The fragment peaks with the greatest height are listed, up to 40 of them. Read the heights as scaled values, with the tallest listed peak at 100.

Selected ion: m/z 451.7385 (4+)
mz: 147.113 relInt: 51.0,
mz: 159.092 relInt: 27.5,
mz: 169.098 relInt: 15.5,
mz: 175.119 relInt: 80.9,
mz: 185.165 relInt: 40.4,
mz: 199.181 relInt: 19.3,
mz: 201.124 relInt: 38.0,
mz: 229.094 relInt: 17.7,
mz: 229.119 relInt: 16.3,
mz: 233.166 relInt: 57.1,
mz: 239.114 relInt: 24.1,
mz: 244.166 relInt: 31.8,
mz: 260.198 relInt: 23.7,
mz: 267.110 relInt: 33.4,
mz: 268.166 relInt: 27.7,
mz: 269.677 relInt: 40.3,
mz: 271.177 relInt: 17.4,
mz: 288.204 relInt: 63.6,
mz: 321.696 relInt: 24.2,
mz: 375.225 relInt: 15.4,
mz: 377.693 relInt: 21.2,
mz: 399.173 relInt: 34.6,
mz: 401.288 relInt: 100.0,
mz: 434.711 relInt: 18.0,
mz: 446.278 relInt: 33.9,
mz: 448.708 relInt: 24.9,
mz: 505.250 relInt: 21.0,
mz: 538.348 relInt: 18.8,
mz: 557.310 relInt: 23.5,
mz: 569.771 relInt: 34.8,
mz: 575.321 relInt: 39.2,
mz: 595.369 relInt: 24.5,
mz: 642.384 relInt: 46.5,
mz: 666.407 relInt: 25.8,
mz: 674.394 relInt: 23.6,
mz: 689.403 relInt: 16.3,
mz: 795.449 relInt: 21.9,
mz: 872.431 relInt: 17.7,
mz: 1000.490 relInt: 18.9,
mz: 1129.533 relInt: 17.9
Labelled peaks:
m/z 175.119: y1
m/z 239.114: a2
m/z 267.110: b2
m/z 269.677: y4++
m/z 271.177: y2-NH3
m/z 288.204: y2
m/z 399.173: b6++
m/z 401.288: y3
m/z 448.708: b7++
m/z 505.250: b8++
m/z 538.348: y4
m/z 569.771: b9++
m/z 595.369: y5
m/z 666.407: y6
m/z 689.403: y12++
m/z 795.449: y7
Possible sequences:
1) HEC(+57.02)VDRVIEAGHILR (99%)
Matched intensity: 47%
Cleavages seen: 11 of 14
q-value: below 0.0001
Observed mass: 1802.925 Da
Order not shown by the fragments: H1-E2, V4-R6

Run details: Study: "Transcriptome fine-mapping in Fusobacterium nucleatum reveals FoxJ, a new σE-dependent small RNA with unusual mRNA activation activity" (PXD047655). The analysed material came from Fusobacterium nucleatum subsp. nucleatum ATCC 23726. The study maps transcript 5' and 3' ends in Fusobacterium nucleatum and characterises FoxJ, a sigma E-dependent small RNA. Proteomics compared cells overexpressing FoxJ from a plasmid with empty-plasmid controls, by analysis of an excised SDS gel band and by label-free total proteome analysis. Sample conditions: strain: ATCC 23726; material: cells; genome: NZ_CP028109.1. Proteins were digested with trypsin. Fragment spectra were generated by HCD and measured on Orbitrap Fusion.